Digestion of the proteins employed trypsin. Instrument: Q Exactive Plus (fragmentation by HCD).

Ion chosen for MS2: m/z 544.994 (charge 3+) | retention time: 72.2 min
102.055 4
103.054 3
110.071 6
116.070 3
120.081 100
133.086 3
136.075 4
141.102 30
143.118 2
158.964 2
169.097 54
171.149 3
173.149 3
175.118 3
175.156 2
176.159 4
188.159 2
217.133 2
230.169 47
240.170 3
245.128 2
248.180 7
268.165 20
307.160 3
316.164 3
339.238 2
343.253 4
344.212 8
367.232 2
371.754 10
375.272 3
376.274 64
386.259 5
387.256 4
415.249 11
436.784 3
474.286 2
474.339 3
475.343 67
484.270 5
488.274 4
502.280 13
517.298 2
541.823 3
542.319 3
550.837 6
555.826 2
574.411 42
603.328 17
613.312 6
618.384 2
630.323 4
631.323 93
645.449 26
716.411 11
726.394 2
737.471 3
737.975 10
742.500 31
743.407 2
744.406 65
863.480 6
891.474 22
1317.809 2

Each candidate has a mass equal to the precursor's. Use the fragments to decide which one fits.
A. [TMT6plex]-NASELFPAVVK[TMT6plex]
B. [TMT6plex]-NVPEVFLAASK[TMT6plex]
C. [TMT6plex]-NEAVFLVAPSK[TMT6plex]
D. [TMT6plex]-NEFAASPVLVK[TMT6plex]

The answer is A. Matched b and y ions per candidate: 12 for A, 2 for B, 2 for C and 3 for D.

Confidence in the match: very strong
Marked peaks: E immonium at 102.055, F immonium at 120.081, PA-CO internal at 141.102, PA internal at 169.097, FP-CO internal at 217.133, whole tag at 230.169, FP internal at 245.128, PAV internal at 268.165, FPA internal at 316.164, b1 at 344.212, PAVV internal at 367.232, y5++ at 371.754, y1 at 376.274, a2 at 387.256, b2 at 415.249, a3 at 474.286, y2 at 475.343, b3-H2O at 484.270, b3 at 502.280, y3 at 574.411, a4 at 603.328, b4-H2O at 613.312, b4 at 631.323, y4 at 645.449, a5 at 716.411, b5-H2O at 726.394, y5 at 742.500, b5 at 744.406, a6 at 863.480, b6 at 891.474